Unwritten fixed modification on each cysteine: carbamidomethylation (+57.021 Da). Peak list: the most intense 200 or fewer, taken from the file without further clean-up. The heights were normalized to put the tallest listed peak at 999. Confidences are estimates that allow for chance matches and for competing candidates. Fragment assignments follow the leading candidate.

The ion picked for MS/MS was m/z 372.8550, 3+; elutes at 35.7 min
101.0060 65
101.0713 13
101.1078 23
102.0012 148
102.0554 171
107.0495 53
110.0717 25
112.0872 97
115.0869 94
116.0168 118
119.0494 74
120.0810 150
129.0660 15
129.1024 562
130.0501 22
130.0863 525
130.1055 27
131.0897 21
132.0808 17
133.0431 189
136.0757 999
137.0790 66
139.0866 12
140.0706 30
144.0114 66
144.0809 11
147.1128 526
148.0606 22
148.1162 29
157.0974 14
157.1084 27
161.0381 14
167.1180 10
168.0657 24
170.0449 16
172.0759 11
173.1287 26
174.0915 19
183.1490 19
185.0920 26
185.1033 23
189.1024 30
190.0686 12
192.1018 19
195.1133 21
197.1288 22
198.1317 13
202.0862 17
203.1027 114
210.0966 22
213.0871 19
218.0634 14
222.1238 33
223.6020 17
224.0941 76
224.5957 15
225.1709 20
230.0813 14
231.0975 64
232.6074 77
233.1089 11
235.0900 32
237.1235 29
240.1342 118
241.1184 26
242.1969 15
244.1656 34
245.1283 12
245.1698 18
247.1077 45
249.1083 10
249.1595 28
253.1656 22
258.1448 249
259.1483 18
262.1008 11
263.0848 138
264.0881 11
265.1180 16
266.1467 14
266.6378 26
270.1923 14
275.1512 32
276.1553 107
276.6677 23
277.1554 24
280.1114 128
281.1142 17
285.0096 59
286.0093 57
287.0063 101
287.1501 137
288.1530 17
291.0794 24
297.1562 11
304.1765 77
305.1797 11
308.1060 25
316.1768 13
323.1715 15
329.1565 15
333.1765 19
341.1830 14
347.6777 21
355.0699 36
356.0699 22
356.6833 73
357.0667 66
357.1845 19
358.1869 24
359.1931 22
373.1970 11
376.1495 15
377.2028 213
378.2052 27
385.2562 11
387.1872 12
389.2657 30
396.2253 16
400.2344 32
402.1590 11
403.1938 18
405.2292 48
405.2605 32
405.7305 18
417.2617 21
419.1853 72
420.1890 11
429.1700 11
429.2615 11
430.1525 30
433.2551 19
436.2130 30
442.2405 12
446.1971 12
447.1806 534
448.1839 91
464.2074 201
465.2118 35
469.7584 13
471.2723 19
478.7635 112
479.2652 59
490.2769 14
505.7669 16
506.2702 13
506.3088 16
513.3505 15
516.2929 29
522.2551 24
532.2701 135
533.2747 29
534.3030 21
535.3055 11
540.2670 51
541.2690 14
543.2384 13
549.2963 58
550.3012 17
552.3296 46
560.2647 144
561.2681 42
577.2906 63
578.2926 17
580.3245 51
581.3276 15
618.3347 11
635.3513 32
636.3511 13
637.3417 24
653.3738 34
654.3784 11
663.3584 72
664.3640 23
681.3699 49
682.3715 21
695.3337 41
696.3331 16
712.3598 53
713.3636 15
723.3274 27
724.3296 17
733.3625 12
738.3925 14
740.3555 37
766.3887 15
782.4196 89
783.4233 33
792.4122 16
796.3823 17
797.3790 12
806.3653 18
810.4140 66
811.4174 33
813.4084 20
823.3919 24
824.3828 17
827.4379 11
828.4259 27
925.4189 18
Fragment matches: 101.1078 -> immonium K, 102.0554 -> immonium E, 112.0872 -> immonium R-NH3, 120.0810 -> immonium F, 129.1024 -> y1-H2O, 130.0863 -> y1-NH3, 130.1055 -> y1-H2O isotope, 131.0897 -> y1-NH3 isotope, 133.0431 -> a1, 136.0757 -> immonium Y, 137.0790 -> immonium Y isotope, 147.1128 -> y1, 148.1162 -> y1 isotope, 189.1024 -> y3++, 203.1027 -> int(TE-CO), 213.0871 -> int(TE-H2O), 223.6020 -> b3-H2O++, 224.0941 -> b3-NH3++, 224.5957 -> b3-NH3++ isotope, 231.0975 -> int(TE), 232.6074 -> b3++, 233.1089 -> b3++ isotope, 237.1235 -> int(YT-CO), 242.1969 -> int(RL-CO), 247.1077 -> int(YT-H2O), 249.1595 -> int(LY-CO), 258.1448 -> y2-H2O, 259.1483 -> y2-H2O isotope, 265.1180 -> int(YT), 270.1923 -> int(RL), 276.1553 -> y2, 277.1554 -> int(LY), 280.1114 -> a2, 281.1142 -> a2 isotope, 304.1765 -> int(FR), 305.1797 -> int(FR) isotope, 308.1060 -> b2, 359.1931 -> y3-H2O, 377.2028 -> y3, 378.2052 -> int(LYT), 396.2253 -> y6-H2O++, 405.2292 -> y6++, 405.7305 -> y6++ isotope, 417.2617 -> int(FRL), 433.2551 -> int(RLY), 436.2130 -> a3, 446.1971 -> b3-H2O, 447.1806 -> b3-NH3, 448.1839 -> b3-NH3 isotope, 464.2074 -> b3, 465.2118 -> b3 isotope, 469.7584 -> y7-H2O++, 478.7635 -> y7++, 479.2652 -> y7++ isotope, 522.2551 -> y4-H2O, 534.3030 -> int(RLYT), 535.3055 -> int(RLYT) isotope, 540.2670 -> y4, 541.2690 -> y4 isotope, 549.2963 -> a4, 550.3012 -> a4 isotope, 560.2647 -> b4-NH3, 561.2681 -> b4-NH3 isotope, 577.2906 -> b4, 578.2926 -> b4 isotope, 580.3245 -> int(FRLY), 581.3276 -> int(FRLY) isotope, 712.3598 -> a5, 713.3636 -> a5 isotope, 723.3274 -> b5-NH3, 724.3296 -> b5-NH3 isotope, 740.3555 -> b5, 823.3919 -> b6-H2O, 824.3828 -> b6-NH3
Likeliest peptide: CFRLYTEK - almost certain, 99%
PTMs: only the fixed ones
Elemental formula: C50H77N13O14S
Monoisotopic mass: 1115.5434 Da
Error: -0.2 ppm
Explained intensity: 64%
Measured neutral mass: 1115.543 Da

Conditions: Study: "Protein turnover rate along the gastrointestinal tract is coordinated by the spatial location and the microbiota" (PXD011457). Organism(s): Mus musculus. Proteins were digested with trypsin. Which fragmentation method? HCD.